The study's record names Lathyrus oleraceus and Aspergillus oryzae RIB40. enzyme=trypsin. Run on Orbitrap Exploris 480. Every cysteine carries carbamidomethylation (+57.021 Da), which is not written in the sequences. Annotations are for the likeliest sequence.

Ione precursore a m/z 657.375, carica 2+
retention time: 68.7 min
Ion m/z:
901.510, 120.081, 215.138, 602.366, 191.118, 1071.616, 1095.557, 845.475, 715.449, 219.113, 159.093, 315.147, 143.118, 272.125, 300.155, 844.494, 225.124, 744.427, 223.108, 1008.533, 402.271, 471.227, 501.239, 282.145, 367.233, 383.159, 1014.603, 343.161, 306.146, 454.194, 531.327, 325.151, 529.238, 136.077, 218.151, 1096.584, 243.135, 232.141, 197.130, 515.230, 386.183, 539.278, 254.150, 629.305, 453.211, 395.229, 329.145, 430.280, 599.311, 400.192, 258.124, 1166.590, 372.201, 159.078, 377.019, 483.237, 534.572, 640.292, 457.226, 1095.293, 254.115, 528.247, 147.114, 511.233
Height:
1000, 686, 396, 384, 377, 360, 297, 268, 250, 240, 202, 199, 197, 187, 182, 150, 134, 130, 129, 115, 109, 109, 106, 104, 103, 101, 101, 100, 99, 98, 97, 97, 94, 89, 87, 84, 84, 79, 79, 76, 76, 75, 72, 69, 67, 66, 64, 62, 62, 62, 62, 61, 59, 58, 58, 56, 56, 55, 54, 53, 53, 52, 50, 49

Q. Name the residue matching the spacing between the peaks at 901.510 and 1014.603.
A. The two peaks differ by 113.093; this matches leucine or isoleucine (L/I), residue mass 113.084.

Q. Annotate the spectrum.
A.
m/z 215.138: a2
m/z 225.124: b2-H2O
m/z 232.141: y2
m/z 243.135: b2
m/z 282.145: b3-H2O
m/z 300.155: b3
m/z 395.229: b4-H2O
m/z 430.280: y4
m/z 531.327: y5
m/z 599.311: b6
m/z 602.366: y6
m/z 715.449: y7
m/z 844.494: y8
m/z 901.510: y9
m/z 1014.603: y10
m/z 1071.616: y11

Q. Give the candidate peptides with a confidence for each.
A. EIGIGEIATVVGR
Est. probability: 99%
Other contenders: none found
Another precursor seems to contribute: FASYTNDIALAK/2 at m/z 657.34, with y1 147.114, y2 218.151, b2 219.113, b3 306.146, y4 402.271, y7 744.427, y8 845.475